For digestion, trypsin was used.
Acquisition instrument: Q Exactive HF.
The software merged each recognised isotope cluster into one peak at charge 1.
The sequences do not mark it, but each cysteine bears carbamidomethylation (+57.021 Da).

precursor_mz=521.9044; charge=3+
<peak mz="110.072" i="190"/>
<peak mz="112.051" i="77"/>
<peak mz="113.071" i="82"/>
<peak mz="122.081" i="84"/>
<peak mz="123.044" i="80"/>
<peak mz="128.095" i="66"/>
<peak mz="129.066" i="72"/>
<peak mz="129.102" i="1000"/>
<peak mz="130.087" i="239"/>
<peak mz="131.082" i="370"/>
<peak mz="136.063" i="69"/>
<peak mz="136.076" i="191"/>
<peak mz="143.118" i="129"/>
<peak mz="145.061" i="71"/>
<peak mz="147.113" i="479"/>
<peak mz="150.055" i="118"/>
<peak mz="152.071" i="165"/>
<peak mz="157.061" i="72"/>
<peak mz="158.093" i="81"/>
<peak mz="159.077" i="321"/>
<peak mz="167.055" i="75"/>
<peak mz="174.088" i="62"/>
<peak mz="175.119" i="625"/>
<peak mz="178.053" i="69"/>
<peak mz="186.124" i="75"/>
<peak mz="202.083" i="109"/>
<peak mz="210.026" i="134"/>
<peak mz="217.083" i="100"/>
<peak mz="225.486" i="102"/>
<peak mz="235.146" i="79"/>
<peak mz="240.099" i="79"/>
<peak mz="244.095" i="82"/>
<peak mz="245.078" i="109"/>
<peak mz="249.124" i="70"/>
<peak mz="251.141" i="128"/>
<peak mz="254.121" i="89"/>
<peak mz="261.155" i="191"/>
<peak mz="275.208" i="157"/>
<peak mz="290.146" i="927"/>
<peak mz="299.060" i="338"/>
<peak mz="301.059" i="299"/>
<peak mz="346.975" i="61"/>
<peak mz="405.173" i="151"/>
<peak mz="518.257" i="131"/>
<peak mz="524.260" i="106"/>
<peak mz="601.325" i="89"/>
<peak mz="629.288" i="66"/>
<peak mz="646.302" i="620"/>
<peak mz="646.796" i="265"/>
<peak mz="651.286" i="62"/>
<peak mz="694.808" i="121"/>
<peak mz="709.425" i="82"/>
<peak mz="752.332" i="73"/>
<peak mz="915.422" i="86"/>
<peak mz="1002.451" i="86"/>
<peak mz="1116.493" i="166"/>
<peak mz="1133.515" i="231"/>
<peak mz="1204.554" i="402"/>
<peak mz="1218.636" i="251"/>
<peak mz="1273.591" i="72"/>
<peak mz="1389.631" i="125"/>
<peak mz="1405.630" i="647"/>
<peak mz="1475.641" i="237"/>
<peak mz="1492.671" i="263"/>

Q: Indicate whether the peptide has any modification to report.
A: Modifications to report: none.

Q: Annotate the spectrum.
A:
131.08 → a_2
158.09 → y_1-NH3
159.08 → b_2
174.09 → int. SN-CO
175.12 → y_1
202.08 → int. SN
217.08 → int. ED-CO
244.10 → int. DQ
245.08 → int. ED
290.15 → y_2
405.17 → y_3
518.26 → y_4
629.29 → y_5-NH3
646.30 → y_11(2+)
694.81 → y_12-NH3(2+)
1116.49 → y_9-NH3
1133.52 → y_9
1204.55 → y_10
1405.63 → y_12
1475.64 → y_13-NH3
1492.67 → y_13

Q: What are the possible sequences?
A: ASNSASREDQLDDR 99%

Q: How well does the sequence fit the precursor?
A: Calculated m/z: 521.9046; error: -0.5 ppm.